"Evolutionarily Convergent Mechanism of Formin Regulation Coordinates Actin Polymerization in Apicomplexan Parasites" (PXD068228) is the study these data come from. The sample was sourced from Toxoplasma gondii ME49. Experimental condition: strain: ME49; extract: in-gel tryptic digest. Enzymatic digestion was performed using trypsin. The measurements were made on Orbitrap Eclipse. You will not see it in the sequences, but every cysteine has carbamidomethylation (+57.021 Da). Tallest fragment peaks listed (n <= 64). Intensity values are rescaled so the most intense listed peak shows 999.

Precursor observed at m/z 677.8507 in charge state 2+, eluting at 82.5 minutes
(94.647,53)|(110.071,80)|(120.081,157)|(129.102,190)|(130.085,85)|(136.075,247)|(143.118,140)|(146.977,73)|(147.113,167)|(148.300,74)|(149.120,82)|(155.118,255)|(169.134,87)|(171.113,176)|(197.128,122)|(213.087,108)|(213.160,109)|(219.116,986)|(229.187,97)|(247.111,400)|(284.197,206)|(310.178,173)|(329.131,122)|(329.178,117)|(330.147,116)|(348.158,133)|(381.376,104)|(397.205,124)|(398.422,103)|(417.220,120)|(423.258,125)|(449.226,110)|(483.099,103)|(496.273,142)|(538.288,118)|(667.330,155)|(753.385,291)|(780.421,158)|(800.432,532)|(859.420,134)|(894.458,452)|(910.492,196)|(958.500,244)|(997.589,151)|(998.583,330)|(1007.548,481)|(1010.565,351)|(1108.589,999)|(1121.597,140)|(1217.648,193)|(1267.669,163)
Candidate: M(ox)VTLNLEDLYK
Conf.: confident
Mods: oxidation on M1; Calculated mass: 1353.6850 Da; Explained intensity: 47%; Bonds covered: 9 of 10; Species: Toxoplasma gondii; Residues the ladder does not order: M1-V2
Annotated peaks: y9 (1108.59), a2 (219.12), y8 (1007.55), y7 (894.46), b2 (247.11), imm(Y) (136.08), y1-H2O (129.10), y2 (310.18), y1 (147.11), y6 (780.42), y5 (667.33), b3 (348.16), y3 (423.26), y4 (538.29), b3-H2O (330.15), y1-NH3 (130.09)